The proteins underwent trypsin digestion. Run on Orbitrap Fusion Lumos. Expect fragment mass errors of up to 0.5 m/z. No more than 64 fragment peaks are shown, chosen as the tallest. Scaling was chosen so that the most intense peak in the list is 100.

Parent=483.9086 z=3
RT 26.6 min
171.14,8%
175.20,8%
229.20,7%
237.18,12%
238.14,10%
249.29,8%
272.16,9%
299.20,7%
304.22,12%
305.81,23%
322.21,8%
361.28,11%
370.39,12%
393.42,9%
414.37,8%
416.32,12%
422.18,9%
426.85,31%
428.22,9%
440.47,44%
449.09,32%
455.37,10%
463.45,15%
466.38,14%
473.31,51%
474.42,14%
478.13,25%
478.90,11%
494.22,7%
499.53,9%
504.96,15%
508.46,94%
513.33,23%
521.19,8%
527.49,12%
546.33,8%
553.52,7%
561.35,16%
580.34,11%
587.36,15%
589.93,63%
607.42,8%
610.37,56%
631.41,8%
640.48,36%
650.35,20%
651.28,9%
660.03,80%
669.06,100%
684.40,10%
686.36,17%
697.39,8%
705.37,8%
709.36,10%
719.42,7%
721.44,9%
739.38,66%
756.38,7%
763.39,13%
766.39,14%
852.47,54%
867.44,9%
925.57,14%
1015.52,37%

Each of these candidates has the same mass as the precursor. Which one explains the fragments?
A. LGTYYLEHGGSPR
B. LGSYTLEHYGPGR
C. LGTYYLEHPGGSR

Candidate A. b and y ion matches: 18 for A, 6 for B and 16 for C.

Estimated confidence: very high, 99%
Ions assigned: b2 171.14 | y1 175.20 | y5²⁺ 237.18 | y2 or b3 272.16 | y6²⁺ 305.81 | y7²⁺ 370.39 | y4 416.32 | y8²⁺ 426.85 | y5 473.31 | y5 M+1 474.42 | precursor-H2O³⁺ 478.13 | y9²⁺ 508.46 | b10²⁺ 546.33 | b5-H2O 580.34 | y10²⁺ or b11²⁺ 589.93 | y6 610.37 | y11²⁺ 640.48 | y12-H2O²⁺ 660.03 | y12²⁺ 669.06 | y7 739.38 | y8 852.47 | y9 1015.52